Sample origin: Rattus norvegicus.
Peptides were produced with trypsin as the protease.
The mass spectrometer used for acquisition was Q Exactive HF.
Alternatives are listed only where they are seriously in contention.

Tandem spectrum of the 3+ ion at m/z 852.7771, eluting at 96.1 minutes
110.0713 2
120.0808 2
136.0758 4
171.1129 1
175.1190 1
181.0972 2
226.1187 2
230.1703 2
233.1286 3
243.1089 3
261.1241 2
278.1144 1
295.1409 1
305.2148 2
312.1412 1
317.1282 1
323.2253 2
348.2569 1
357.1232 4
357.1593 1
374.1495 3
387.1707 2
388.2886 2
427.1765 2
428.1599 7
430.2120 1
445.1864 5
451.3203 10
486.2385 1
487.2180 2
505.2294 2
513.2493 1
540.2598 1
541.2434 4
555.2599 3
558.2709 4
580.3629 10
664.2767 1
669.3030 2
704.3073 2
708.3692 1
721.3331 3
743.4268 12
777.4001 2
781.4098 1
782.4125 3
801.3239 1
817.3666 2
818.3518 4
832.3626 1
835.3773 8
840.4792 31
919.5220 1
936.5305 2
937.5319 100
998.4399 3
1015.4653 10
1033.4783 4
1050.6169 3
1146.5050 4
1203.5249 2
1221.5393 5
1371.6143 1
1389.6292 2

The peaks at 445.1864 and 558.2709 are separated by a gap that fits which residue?
Peak-to-peak difference 113.0845; matches leucine or isoleucine (L/I), residue mass 113.0841.

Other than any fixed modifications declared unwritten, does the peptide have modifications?
Yes, specifically a TMTpro tag on K20.

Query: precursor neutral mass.
(m/z − 1.00728) × 3 = 2555.309 Da.

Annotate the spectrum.
ion	m/z
immonium Y	136.0758
internal PY-CO	233.1286
b2	243.1089
internal PY	261.1241
internal YN	278.1144
whole tag	305.2148
internal NMA	317.1282
b3-NH3	357.1232
b3	374.1495
internal PTMG	387.1707
b4-H2O	427.1765
b4-NH3	428.1599
internal NMAI	430.2120
b4	445.1864
y1	451.3203
internal PTMGV	486.2385
internal PPYE	487.2180
b5-H2O	540.2598
b5-NH3	541.2434
b5	558.2709
y2	580.3629
b6-NH3	704.3073
b6	721.3331
y3	743.4268
b7-H2O	817.3666
b7-NH3	818.3518
b7	835.3773
y4	840.4792
y5-H2O	919.5220
y5	937.5319
b9-H2O	1015.4653
b9	1033.4783
y6	1050.6169
b10-H2O	1146.5050
b11-H2O	1203.5249
b11	1221.5393
b13-H2O	1389.6292

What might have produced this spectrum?
QNMAIYNPTMGVSVLPPYEK[+304.2071]
Assignment confidence: near certain